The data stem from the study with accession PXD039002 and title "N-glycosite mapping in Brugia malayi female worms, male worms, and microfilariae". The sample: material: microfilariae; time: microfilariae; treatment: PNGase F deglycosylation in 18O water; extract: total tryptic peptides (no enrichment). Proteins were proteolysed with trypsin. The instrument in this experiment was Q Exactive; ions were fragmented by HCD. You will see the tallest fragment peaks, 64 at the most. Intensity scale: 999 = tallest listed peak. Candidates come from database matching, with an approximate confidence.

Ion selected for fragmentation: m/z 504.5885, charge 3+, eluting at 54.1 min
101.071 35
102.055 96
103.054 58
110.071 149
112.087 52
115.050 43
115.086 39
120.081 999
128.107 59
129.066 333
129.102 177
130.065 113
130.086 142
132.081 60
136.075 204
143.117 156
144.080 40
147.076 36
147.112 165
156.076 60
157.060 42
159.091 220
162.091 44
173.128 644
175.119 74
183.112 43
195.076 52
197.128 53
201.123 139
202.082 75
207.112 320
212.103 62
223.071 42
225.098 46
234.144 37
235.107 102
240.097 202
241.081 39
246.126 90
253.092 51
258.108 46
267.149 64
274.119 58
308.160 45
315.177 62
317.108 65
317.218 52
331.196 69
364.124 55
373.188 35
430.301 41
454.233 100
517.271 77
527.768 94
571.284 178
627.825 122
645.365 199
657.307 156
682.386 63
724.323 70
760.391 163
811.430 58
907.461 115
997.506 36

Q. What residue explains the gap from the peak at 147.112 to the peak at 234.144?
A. The step is 87.032; serine (S) has residue mass 87.032 and matches it.

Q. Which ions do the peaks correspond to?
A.
- imm. F, 120.081
- b2-H2O, 240.097
- y6, 645.365
- y10^2, 571.284
- y1-H2O, 129.102
- y1, 147.112
- y7, 760.391
- y1-NH3, 130.086
- y11^2, 627.825
- y8, 907.461
- y8^2, 454.233
- a1, 102.055
- y9^2, 527.768
- y3, 331.196
- int GTR, 315.177
- imm. R-NH3, 112.087
- b2, 258.108
- b2-NH3, 241.081
- y2, 234.144
- imm. Q, 101.071

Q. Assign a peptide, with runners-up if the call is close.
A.
* EQLSFFDGTRPSK 0.99